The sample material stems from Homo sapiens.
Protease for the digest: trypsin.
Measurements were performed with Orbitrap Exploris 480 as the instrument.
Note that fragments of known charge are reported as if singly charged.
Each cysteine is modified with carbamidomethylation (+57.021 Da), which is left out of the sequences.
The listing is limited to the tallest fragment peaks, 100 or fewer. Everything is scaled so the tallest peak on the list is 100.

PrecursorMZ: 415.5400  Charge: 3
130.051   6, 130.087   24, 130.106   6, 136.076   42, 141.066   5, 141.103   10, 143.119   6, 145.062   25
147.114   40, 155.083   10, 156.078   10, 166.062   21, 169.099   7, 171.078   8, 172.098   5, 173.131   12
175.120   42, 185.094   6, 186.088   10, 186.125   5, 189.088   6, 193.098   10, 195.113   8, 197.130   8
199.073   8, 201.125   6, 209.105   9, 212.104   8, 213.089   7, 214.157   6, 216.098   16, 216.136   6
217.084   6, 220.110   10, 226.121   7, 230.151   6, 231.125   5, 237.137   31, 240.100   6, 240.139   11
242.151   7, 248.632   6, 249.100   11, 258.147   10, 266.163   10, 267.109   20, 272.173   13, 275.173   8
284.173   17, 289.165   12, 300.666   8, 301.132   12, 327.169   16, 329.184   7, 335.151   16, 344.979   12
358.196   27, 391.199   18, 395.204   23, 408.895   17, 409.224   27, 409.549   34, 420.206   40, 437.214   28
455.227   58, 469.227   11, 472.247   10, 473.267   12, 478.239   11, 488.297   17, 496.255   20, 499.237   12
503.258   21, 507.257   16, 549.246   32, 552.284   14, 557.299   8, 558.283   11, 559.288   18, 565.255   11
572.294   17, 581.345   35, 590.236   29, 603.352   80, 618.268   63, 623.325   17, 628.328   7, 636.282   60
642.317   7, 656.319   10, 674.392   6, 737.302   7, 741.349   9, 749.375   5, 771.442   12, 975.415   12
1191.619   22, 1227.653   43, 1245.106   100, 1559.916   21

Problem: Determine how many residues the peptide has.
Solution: Its length is 10 residues.

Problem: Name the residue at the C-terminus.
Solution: Residue: arginine (R).

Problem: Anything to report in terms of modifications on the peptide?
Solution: No modification to report.

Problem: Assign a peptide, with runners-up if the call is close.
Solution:
1. TKHEISEMNR - 99%

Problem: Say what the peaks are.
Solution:
* 175.120 = y1
* 230.151 = b2
* 248.632 = b4^2+
* 289.165 = y2
* 420.206 = y3
* 478.239 = b4-H2O
* 496.255 = b4
* 499.237 = y8-H2O^2+
* 549.246 = y4
* 572.294 = y9^2+
* 618.268 = y5-H2O
* 636.282 = y5
* 749.375 = y6

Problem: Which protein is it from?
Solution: Keratin, type II cytoskeletal 5 (KRT5, P13647), residues 382 to 391.

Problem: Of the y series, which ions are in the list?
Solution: y1, y2, y3, y4, y5, y6 and y9.

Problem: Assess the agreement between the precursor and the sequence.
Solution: The m/z calculates to 415.5399, so the error is +0.2 ppm.

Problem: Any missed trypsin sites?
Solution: 1, after K2.